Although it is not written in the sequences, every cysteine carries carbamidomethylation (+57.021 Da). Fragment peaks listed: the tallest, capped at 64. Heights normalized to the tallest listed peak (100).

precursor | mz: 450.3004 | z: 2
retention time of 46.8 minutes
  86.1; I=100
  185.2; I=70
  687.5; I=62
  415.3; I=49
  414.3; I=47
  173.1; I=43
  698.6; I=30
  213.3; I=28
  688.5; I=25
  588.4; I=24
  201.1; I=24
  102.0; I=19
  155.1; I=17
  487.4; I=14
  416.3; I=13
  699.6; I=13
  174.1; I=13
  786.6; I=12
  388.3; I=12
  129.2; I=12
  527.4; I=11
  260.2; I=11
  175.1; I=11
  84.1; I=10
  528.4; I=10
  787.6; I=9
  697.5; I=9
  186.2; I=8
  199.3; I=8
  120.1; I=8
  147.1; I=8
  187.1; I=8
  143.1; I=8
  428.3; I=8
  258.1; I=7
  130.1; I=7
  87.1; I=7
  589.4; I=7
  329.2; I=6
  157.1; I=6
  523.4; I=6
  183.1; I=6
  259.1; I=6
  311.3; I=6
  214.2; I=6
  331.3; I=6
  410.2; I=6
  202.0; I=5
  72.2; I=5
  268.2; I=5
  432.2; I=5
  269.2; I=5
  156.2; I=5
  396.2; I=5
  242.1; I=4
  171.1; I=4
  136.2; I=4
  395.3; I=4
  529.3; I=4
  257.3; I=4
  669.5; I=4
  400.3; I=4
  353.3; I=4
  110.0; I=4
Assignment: IVVTVGALK
P(correct): 99%
PTMs: none; Molecular formula: C42H78N10O11; Theoretical neutral mass: 898.5852 Da; Cleavages seen: 8 of 8; Taxon: Toxoplasma gondii; Observed mass: 898.586 Da
Interpreted peaks: 72.2 V immonium | 129.2 y_1-H2O+ | 147.1 y_1+ | 185.2 a_2+ | 213.3 b_2+ | 260.2 y_2+ | 331.3 y_3+ | 388.3 y_4+ | 395.3 b_4-H2O+ | 487.4 y_5+ | 588.4 y_6+ | 589.4 y_6+ isotope | 669.5 y_7-H2O+ | 687.5 y_7+ | 688.5 y_7+ isotope | 786.6 y_8+

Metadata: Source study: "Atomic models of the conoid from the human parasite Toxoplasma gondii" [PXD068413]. Taxon: Toxoplasma gondii. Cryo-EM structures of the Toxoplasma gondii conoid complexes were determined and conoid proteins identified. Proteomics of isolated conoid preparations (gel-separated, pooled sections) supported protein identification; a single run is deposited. Proteolysis: trypsin. Mass spectrometer: Orbitrap Eclipse. Low-resolution MS/MS; allow 0.5 m/z on fragment masses.